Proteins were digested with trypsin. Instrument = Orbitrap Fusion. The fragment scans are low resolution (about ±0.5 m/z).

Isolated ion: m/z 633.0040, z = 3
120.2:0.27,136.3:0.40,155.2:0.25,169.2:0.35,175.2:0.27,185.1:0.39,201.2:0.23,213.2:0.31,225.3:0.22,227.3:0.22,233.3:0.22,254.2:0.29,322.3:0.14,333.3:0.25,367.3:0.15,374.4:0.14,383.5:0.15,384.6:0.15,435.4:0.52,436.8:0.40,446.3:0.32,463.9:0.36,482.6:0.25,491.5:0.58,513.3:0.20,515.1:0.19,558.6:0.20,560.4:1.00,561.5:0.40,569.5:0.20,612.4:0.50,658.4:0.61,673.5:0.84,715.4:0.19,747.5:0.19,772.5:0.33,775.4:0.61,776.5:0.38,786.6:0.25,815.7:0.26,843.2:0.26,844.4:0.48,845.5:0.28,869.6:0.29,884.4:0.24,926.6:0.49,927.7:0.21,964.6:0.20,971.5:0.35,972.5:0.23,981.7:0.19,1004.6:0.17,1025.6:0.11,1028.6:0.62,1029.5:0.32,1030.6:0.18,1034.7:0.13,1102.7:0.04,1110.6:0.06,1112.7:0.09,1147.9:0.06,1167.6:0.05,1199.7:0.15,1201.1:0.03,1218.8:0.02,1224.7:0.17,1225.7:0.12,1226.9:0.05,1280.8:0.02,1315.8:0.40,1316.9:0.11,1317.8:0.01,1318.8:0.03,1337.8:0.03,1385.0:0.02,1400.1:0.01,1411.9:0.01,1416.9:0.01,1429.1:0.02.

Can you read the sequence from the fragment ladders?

Neutral mass 1895.990 Da (precursor m/z 633.0040, 3+).

y-ion series, C-terminus onward, starting at 19.018 (water plus a proton):
y1 175.2: +156.2 = R
y3 333.3: +158.1 = a mass that would fit A + S, or G + T
y4 446.3: +113.0 = L/I
y5 560.4: +114.1 = N
y6 673.5: +113.1 = L/I
y7 772.5: +99.0 = V
y8 869.6: +97.1 = P
y9 926.6: +57.0 = G
y10 1025.6: +99.0 = V
Gap from the last y ion to MH+: 871.4 = unidentified residues

b series (read from the N-terminus; start 1.007, a proton):
b? 513.3: +512.3 = unidentified residues
b? 612.4: +99.1 = V
b? 775.4: +163.0 = Y
b? 971.5: +196.1 = a mass that would fit P + V
b? 1028.6: +57.1 = G
b? 1224.7: +196.1 = a mass that would fit P + V
b? 1337.8: +113.1 = L/I

Given the precursor mass, the b ion at 775.4 and the y ion at 1025.6 break bonds that are 97.0 apart: P

These steps get as far as <gap 512.3>VYPVGPVLNL<gap 158.1>R, leaving the gaps open. Each L may be isoleucine.

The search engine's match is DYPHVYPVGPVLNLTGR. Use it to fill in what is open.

- DYPH: calculated 512.202, observed 512.3
- TG: calculated 158.069, observed 158.1
The peptide's calculated mass is 1895.989 Da.

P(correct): 99%
Peak annotations:
mz,ion
560.4,y5
673.5,y6
1028.6,b9
775.4,b6
435.4,y8++
612.4,b5
926.6,y9
844.4,a7
436.8,b7++
561.5,y5 M+1
136.3,imm Y
776.5,b6 M+1
463.9,y9++
971.5,b8
772.5,y7
446.3,y4
1029.5,b9 M+1
869.6,y8
175.2,y1
333.3,y3
972.5,b8 M+1
927.7,y9 M+1
513.3,b4
515.1,b9++
1224.7,b11
1225.7,b11 M+1
1025.6,y10
1337.8,b12